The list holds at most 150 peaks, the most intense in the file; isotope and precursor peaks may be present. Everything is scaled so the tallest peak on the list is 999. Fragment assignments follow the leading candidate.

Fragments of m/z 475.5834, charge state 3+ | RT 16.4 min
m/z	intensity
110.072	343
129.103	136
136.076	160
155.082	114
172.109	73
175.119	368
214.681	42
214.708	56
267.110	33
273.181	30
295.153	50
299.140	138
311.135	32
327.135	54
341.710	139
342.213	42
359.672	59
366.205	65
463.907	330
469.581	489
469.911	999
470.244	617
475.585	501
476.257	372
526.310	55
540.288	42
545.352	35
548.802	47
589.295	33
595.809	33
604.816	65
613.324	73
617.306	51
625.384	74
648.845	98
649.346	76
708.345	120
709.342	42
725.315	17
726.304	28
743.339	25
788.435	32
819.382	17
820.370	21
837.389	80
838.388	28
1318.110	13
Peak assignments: 175.119: y1+ +R; 545.352: y4+ +TLR; 273.181: y4++; 341.710: y5++ +H; 548.802: y8++ +ERE; 366.205: y8+++; 613.324: y9++ +E; 648.845: y10++ +A; 743.339: b6+; 540.288: y8-NH3++; 604.816: y9-NH3++; 311.135: b3-H2O+; 299.140: b5-NH3++; 725.315: b6-H2O+; 726.304: b6-NH3+; 617.306: b10-NH3++; 172.109: a2+; 469.581: precursor-H2O+++; 469.911: precursor-NH3+++; 475.585: precursor+++; 267.110: int. EH; 110.072: immonium H; 342.213: y5++ iso1; 470.244: precursor-NH3+++ iso1; 649.346: y10++ iso1
Rank 1: QAEEREHTLRR [firm, 99%]
PTMs: none | Formula: C57H97N23O20 | Calculated mass: 1423.7280 Da | Precursor error: +0.2 ppm | Intensity explained: 70% | Source protein: TRIO and F-actin-binding protein (Triobp, Q99KW3) | Residues: 1872-1882

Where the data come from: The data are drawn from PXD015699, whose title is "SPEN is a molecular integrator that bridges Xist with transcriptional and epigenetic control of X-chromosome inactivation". Sampled organism(s): Mus musculus. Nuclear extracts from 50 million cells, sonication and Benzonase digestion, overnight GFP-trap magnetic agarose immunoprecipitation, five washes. Experimental condition: material: nuclear extract; extract: GFP-trap immunoprecipitate. enzyme=trypsin. The instrument was Q Exactive HF-X, and the fragmentation method was HCD.